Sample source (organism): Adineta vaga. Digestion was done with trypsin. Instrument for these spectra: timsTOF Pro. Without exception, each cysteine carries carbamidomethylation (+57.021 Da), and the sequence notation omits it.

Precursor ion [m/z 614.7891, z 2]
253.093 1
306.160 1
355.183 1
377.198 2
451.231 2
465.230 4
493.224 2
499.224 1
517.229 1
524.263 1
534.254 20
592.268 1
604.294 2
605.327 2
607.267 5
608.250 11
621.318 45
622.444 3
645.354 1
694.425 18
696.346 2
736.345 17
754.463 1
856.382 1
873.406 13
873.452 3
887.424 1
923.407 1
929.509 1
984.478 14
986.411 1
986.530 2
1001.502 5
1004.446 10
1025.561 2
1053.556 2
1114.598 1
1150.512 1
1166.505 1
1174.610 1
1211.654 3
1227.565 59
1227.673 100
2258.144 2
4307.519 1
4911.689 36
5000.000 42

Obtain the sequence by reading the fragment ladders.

Since the precursor at m/z 614.7891 has charge 2+, its neutral mass is 1227.564 Da.

For the y series, read from the C-terminus and start from water plus a proton (19.018):
y2 306.160: +287.142 = a gap that may be M + R, or T + W (this step gives no order)
y3 377.198: +71.038 = A
y4 524.263: +147.065 = F
y5 621.318: +97.055 = P
y6 736.345: +115.027 = D
y7 873.406: +137.061 = H
y8 1004.446: +131.040 = M
Final y -> MH+: 224.12 = a gap, left open

In the b series, reading runs from the N-terminus and begins at a proton (1.007):
b 493.224: +492.217 = a gap, left open
b 608.250: +115.026 = D
b 923.407: +315.157 = a gap, left open
Taking water and the last b ion from MH+ leaves 287.15 = a gap that may be M + R (this step gives no order)

Putting the steps together: [224.12]MHDPFA[287.142]. This is not a full sequence.

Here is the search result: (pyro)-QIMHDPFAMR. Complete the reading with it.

Gap 224.12 -> (pyro)-QI (224.116)
Gap 287.142 -> MR (287.142)
Peptide mass: 1227.553 Da (calculated).

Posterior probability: 0.99
Peak labels:
| m/z | ion |
|---|---|
| 306.160 | y2 |
| 377.198 | y3 |
| 524.263 | y4 |
| 621.318 | y5 |
| 736.345 | y6 |
| 873.406 | y7 |
| 1004.446 | y8 |
| 493.224 | b4 |
| 608.250 | b5 |
| 923.407 | b8 |
| 604.294 | y5-NH3 |
| 856.382 | y7-NH3 |
| 465.230 | a4 |
Probably co-isolated: LIPVRDPMMR/2 at m/z 614.34, with y4 534.254, b6 694.425, y8 1001.502, b9 1053.556